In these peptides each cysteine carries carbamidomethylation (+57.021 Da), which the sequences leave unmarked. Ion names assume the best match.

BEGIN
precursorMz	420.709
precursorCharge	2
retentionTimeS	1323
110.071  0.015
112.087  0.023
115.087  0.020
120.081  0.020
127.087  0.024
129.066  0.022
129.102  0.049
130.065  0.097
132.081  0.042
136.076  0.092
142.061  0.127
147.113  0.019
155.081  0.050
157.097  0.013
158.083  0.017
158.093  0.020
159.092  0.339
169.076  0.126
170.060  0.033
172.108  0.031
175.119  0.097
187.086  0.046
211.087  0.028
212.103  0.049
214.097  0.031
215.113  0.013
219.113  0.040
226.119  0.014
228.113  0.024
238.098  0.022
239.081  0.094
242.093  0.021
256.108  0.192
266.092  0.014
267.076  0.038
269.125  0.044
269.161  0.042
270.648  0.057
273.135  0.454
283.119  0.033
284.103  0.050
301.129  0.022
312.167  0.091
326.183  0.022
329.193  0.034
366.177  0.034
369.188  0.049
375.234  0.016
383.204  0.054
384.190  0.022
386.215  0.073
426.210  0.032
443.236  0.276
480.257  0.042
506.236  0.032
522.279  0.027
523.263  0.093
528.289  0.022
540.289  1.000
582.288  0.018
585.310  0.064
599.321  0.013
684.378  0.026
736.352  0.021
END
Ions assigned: 112.087: R-NH3 immonium, 127.087: int PG-CO, 155.081: int PG, 158.093: y1-NH3, 159.092: W immonium, 175.119: y1, 212.103: int PGG, 215.113: y2-NH3, 269.125: int GGPG, 270.648: y6(2+), 273.135: a2, 283.119: b2-H2O, 284.103: b2-NH3, 301.129: b2, 312.167: y3-NH3, 329.193: y3, 366.177: int PGGPG, 369.188: y4-NH3, 386.215: y4, 426.210: y5-NH3, 443.236: y5, 523.263: y6-NH3, 540.289: y6
Match: NWPGGPGR
Reliability: firm
Modified residues: none
Theoretical neutral mass: 839.4038 Da
Bonds covered: 5 of 7
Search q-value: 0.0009
Protein match: EMILIN-1 (Emilin1, Q99K41)
Order taken from the database: N1-W2, P6-G7

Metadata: The biological source of the sample is Mus musculus. Recorded for this sample: material: liver extracellular matrix scaffold; genotype: wild type (Mfap2+/+ littermate); treatment: carbon tetrachloride (CCl4) injection; time: 8 weeks of CCl4; extract: decellularized insoluble matrix, in-solution digest. Cleaved with trypsin. Mass spectrometer: LTQ Orbitrap Elite. Fragmentation method: HCD.